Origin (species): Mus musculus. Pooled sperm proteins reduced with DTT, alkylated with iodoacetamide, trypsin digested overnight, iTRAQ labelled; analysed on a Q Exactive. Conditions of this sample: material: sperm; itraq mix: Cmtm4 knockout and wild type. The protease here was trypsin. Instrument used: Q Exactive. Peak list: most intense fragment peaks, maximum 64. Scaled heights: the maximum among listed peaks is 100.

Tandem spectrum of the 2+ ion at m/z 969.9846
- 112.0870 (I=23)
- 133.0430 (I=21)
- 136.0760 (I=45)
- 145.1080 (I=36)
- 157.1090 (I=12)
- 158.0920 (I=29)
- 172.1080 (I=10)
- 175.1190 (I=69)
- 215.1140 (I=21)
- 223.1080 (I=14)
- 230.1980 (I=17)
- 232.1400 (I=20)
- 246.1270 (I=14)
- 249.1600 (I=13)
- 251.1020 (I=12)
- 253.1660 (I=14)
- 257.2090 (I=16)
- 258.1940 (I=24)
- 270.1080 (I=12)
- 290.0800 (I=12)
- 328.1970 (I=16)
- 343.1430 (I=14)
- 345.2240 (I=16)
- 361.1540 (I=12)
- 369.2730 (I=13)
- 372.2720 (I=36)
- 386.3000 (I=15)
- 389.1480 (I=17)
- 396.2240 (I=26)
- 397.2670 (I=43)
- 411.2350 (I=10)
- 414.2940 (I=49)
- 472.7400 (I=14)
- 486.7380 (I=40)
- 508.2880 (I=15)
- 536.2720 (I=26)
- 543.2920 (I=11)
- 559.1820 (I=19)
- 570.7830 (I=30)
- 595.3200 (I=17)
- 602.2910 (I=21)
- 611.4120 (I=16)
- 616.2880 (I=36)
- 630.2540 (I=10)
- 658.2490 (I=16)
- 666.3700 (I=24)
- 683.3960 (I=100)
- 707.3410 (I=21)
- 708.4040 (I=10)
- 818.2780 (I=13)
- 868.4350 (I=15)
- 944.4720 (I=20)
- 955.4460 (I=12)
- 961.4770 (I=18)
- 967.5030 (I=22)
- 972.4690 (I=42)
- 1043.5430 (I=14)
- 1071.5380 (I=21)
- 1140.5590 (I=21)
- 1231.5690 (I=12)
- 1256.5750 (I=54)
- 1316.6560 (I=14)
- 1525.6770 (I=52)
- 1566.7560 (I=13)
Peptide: (+144.10)-LRPGDC(+57.02)EVC(+57.02)ISYLGR (99%)
PTMs: an iTRAQ 4-plex tag on the N-terminus, carbamidomethylation on C6 and carbamidomethylation on C9; Calculated mass: 1937.9573 Da; Share of listed intensity explained: 79%; Cleavages seen: 11 of 14; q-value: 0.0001; From protein: Mesencephalic astrocyte-derived neurotrophic factor (Manf, Q9CXI5); Location: 22-36; Observed mass: 1937.955 Da; Peptide ends: one end was not made by the enzyme; Stretches of unproven order: P3-D5, C6-E7
Peaks accounted for:
  112.0870 R-NH3 immonium
  133.0430 C(cam) immonium
  136.0760 Y immonium
  145.1080 whole tag
  157.1090 y_1-H2O+
  158.0920 y_1-NH3+
  175.1190 y_1+
  215.1140 y_2-NH3+
  223.1080 internal SY-CO
  230.1980 a_1+
  232.1400 y_2+
  251.1020 internal SY
  258.1940 b_1+
  270.1080 internal PGD
  290.0800 internal C(+57.02)E
  328.1970 y_3-NH3+
  343.1430 internal C(+57.02)IS-H2O
  345.2240 y_3+
  361.1540 internal C(+57.02)IS
  386.3000 a_2+
  389.1480 internal C(+57.02)EV
  397.2670 b_2-NH3+
  414.2940 b_2+
  486.7380 b_7++
  508.2880 y_4+
  536.2720 b_8++
  559.1820 internal PGDC(+57.02)E
  595.3200 y_5+
  616.2880 b_9++
  658.2490 internal PGDC(+57.02)EV
  666.3700 b_5-NH3+
  683.3960 b_5+
  707.3410 b_11-H2O++
  708.4040 y_6+
  868.4350 y_7+
  944.4720 a_7+
  955.4460 b_7-NH3+
  961.4770 prec-NH3++
  967.5030 y_8+
  972.4690 b_7+
  1043.5430 a_8+
  1071.5380 b_8+
  1231.5690 b_9+
  1256.5750 y_10+
  1525.6770 y_13+